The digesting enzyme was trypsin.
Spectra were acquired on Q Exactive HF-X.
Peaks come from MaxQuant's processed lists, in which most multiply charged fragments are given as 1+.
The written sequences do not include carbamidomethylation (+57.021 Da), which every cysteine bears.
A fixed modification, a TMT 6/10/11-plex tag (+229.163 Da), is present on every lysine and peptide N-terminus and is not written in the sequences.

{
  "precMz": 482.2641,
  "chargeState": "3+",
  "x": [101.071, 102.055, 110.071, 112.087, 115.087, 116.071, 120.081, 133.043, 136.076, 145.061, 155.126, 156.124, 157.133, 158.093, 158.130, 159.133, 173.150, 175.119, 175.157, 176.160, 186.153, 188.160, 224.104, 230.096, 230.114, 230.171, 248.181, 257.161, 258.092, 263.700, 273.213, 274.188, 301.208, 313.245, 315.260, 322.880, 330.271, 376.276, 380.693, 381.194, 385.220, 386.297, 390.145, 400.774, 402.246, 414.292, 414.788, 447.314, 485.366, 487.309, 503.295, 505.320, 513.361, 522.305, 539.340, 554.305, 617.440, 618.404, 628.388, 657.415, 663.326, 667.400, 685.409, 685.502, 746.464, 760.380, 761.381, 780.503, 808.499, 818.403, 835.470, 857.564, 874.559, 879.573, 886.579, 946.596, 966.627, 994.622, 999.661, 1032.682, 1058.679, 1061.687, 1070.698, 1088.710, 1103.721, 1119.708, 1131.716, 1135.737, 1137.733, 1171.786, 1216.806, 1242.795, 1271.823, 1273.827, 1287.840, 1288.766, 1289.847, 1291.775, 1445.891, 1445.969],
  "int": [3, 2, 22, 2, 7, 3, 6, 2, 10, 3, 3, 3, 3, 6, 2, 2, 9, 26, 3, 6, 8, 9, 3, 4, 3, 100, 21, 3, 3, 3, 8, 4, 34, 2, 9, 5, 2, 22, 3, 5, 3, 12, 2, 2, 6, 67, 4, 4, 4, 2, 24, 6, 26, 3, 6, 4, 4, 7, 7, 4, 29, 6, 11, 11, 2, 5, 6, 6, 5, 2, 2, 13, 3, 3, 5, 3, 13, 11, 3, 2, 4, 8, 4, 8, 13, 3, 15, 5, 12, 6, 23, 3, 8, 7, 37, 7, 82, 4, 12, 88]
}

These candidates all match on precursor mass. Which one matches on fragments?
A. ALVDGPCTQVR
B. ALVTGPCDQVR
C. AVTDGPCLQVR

A = ALVDGPCTQVR. Counting the matched b and y ions gives 12 for A, 6 for B and 4 for C.

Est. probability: 99%
Annotation:
* 101.071 = immonium Q
* 112.087 = immonium R-NH3
* 133.043 = immonium C(cam)
* 158.093 = y1-NH3
* 175.119 = y1
* 230.171 = tag ion
* 257.161 = y2-NH3
* 273.213 = a1
* 274.188 = y2
* 301.208 = b1
* 380.693 = y6^2
* 385.220 = y3-NH3
* 386.297 = a2
* 390.145 = internal-CTQ
* 402.246 = y3
* 414.292 = b2
* 485.366 = a3
* 503.295 = y4
* 513.361 = b3
* 628.388 = b4
* 657.415 = a5
* 663.326 = y5
* 667.400 = b5-H2O
* 685.409 = b5
* 760.380 = y6